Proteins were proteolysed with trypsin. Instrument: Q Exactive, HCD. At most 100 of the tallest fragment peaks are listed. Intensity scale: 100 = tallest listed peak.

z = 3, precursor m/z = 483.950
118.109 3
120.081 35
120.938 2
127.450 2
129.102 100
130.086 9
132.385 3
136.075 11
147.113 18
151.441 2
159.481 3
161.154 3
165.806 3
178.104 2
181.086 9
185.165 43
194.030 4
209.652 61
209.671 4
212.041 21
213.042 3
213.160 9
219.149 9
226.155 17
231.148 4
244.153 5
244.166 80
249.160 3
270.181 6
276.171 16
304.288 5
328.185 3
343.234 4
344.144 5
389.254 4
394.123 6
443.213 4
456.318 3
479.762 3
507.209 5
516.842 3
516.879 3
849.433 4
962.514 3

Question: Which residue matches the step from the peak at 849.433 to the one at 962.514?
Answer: The separation is 113.081, consistent with leucine or isoleucine (L/I) at residue mass 113.084.

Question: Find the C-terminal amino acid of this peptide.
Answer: Lysine, written K.

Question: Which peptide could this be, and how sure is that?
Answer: IVFKLYDDLVPK
Confidence: 99%

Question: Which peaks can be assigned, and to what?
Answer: imm. F = 120.081 | y1-H2O = 129.102 | y1-NH3 = 130.086 | imm. Y = 136.075 | y1 = 147.113 | a2 = 185.165 | b2 = 213.160 | y2-H2O = 226.155 | y2 = 244.166 | internal FK = 276.171 | internal DLV = 328.185 | y3 = 343.234 | internal DDL = 344.144 | internal FKL = 389.254 | internal YDD = 394.123 | internal DDLV = 443.213 | y4 = 456.318 | internal LYDD = 507.209 | y7 = 849.433 | y8 = 962.514

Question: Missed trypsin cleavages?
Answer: 1 skipped, after K4.

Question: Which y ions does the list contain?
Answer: y1, y2, y3, y4, y7 and y8.

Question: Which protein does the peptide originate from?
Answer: peptidylprolyl isomerase (A0A1I8I3L9), residues 179 to 190 (shared; other genes: 1).